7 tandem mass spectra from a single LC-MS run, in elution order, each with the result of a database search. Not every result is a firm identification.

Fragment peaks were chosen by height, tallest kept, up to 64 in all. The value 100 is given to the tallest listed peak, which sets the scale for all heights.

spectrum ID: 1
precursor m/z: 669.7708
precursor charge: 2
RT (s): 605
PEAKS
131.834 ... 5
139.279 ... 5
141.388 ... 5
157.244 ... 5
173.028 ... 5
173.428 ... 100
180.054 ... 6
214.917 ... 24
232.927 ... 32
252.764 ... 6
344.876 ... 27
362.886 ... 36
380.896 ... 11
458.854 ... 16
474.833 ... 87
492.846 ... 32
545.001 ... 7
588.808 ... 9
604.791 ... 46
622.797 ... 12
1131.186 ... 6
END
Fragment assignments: none
Best match: unidentified
Neutral mass: 1337.527 Da

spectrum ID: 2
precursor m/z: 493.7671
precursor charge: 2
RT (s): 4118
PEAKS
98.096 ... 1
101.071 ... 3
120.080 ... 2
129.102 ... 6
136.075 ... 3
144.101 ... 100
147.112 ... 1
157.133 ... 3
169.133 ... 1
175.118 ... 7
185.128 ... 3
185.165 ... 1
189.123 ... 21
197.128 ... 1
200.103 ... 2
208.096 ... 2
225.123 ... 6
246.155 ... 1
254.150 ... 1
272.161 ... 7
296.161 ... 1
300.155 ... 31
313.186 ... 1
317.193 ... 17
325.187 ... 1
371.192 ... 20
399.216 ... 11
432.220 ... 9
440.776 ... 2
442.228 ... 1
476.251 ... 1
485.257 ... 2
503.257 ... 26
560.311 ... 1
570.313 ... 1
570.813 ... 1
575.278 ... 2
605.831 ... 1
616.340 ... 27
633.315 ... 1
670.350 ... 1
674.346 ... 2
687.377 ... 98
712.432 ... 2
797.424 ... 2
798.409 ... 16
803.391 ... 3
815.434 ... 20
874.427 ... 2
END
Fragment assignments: none
Best match: unknown
Neutral mass: 985.520 Da

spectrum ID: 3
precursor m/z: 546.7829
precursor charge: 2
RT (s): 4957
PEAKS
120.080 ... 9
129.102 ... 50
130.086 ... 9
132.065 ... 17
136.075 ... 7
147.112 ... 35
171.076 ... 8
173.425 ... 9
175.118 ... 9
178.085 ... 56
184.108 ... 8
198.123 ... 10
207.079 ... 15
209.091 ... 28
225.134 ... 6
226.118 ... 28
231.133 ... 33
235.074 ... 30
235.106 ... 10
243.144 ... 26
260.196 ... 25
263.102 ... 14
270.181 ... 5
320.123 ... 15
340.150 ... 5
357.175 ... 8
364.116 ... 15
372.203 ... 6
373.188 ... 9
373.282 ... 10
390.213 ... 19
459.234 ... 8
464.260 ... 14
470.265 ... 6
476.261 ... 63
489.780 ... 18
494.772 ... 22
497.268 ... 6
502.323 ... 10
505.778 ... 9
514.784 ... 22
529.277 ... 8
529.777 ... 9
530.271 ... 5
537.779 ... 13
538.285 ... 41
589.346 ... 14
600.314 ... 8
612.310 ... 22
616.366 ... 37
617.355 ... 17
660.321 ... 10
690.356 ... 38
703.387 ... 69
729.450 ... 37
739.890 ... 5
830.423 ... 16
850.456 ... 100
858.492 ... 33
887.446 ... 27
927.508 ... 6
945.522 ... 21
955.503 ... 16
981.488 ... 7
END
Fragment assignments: 147.11: y1 +K; 260.20: y2 +L; 373.28: y3 +I; 502.32: y4 +E; 616.37: y5 +N; 729.45: y6 +L; 858.49: y7 +E; 945.52: y8 +S; 235.07: b2 +M(ox)S; 364.12: b3 +E; 129.10: y1-18; 130.09: y1-17; 927.51: y8-18; 464.26: y8-18^2; 171.08: b2-64; 207.08: a2; 514.78: precursor-64^2; 537.78: precursor-18^2; 357.18: int. ELN
Best match: M(ox)SELNEILK (0.99)
Error: -1.8 ppm | Neutral mass: 1091.551 Da
Probably co-isolated: NKFNIPGFR [z=2] - 175.12: y1; 243.14: b2; 390.21: b3; 476.26: y4; 589.35: y5; 703.39: y6; 850.46: y7

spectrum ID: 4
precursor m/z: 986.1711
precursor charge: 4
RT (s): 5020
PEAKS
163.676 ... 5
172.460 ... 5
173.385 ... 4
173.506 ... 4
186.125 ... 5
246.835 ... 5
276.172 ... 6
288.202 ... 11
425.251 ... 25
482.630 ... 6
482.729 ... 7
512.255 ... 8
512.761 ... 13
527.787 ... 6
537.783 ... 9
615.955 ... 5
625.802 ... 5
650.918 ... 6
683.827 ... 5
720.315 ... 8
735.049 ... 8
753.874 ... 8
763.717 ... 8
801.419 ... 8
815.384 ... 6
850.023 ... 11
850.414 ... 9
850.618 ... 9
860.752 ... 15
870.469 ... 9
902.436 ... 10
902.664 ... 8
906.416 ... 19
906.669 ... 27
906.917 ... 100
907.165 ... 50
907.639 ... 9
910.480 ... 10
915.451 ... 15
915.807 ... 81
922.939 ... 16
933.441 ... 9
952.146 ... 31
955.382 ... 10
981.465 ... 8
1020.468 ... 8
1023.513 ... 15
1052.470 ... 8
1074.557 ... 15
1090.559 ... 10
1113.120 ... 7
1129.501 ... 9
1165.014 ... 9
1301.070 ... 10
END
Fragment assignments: none
Best match: unassigned
Neutral mass: 3940.655 Da

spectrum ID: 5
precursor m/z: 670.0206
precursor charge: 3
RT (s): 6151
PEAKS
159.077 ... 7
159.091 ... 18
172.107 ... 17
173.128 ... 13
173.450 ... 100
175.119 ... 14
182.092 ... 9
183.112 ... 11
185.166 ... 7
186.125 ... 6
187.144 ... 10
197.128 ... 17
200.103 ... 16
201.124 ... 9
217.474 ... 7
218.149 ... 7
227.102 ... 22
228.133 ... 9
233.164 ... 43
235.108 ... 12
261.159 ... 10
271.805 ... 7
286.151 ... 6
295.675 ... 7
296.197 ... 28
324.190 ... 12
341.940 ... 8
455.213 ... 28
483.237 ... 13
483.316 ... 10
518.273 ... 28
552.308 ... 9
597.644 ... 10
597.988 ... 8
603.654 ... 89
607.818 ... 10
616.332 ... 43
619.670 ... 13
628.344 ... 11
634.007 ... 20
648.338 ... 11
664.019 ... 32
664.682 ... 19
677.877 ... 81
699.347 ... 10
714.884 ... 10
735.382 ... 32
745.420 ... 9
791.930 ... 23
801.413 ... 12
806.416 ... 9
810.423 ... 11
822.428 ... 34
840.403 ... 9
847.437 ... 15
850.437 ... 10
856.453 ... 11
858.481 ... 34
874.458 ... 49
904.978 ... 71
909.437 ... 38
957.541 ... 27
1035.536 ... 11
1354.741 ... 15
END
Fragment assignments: 175.12: y1 +R; 858.48: y8; 957.54: y9 +V; 1354.74: y13; 677.88: y13^2; 735.38: y14^2 +D; 791.93: y15^2 +L; 856.45: y16^2 +E; 904.98: y17^2 +P; 603.65: y17^3; 200.10: b2 +QA; 286.15: y2-18; 847.44: y16-18^2; 182.09: b2-18; 172.11: a2; 664.02: precursor-18^3; 455.21: int. PELD
Best match: QAPELDPSNVVGQALKGER (0.90)
Error: +0.7 ppm | Neutral mass: 2007.040 Da

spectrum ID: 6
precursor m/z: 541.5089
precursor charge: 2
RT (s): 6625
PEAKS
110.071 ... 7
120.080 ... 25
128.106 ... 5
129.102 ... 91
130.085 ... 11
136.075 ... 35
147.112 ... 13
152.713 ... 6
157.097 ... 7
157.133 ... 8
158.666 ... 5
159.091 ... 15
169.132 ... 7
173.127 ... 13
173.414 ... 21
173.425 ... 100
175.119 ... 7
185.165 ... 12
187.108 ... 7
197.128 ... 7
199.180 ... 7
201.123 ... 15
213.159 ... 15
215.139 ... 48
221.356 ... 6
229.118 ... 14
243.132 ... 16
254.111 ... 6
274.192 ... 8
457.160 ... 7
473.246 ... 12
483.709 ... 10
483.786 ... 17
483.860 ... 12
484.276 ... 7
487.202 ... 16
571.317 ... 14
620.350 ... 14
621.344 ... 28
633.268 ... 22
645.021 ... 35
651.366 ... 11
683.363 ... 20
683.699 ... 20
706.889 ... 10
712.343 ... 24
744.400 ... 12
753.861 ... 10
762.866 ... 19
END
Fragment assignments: none
Best match: no reliable match
Neutral mass: 1081.003 Da

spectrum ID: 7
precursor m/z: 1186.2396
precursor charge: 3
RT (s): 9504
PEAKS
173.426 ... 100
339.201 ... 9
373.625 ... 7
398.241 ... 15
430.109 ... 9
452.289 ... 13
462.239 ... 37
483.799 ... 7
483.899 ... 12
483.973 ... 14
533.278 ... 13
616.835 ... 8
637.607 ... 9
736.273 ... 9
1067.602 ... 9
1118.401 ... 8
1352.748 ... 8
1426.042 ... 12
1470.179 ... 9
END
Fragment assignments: none
Best match: none found
Neutral mass: 3555.697 Da

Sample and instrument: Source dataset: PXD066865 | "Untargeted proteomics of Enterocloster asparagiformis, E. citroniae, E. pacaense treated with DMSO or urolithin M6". The proteins were cleaved with trypsin. Mass spectrometer: Orbitrap Fusion.